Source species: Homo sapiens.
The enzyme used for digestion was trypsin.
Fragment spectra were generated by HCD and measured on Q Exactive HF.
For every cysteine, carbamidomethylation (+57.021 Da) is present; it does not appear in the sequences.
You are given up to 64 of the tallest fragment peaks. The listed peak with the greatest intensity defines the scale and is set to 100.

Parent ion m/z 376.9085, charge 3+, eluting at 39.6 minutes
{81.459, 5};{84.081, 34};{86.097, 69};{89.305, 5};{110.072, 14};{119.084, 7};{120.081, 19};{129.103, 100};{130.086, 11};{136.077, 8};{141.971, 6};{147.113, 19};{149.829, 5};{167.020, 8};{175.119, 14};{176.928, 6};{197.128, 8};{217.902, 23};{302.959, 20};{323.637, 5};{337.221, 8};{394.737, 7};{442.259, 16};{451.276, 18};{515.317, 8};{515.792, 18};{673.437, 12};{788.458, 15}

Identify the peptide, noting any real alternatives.
VKLDGSRLIK
P(correct): 99%

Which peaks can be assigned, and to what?
y1 147.11
y6 673.44
y6++ 337.22
y7 788.46
y7++ 394.74
y8++ 451.28
y9++ 515.32
y1-H2O 129.10
y1-NH3 130.09
imm K-NH3 84.08
imm L/I 86.10

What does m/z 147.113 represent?
Peak at m/z 147.113, assigned y1: the last residue (K), charge 1+.

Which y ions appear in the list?
y1, y6, y7, y8 and y9.

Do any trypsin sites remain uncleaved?
Cleavage was missed after K2 and R7, for a total of 2.